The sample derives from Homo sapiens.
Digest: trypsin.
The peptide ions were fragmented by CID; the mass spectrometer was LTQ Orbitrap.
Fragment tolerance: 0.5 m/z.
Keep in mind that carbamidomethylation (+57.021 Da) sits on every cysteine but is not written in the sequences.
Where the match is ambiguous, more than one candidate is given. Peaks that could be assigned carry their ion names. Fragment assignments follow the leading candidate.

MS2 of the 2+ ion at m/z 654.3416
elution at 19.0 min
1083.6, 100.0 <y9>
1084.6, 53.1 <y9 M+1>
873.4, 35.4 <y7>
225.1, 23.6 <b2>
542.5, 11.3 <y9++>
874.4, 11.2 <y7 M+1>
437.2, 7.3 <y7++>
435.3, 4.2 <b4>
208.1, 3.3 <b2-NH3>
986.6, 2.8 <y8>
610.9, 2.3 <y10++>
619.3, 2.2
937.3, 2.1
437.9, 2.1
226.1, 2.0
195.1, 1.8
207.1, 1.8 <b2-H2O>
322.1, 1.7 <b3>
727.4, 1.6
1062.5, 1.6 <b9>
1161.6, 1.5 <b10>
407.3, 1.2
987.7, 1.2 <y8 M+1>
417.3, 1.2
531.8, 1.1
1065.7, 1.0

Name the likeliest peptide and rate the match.
SHPLPQCEIVK (confidence 99%)

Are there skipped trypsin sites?
Missed sites: 0.

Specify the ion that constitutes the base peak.
Assignment for m/z 1083.6: y9, i.e. the last 9 residues (PLPQCEIVK), charge 1+.

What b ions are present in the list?
b2, b3, b4, b9 and b10.

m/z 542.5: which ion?
Ion: y9++. m/z: 542.5. Corresponds to the last 9 residues (PLPQCEIVK), charge 2+.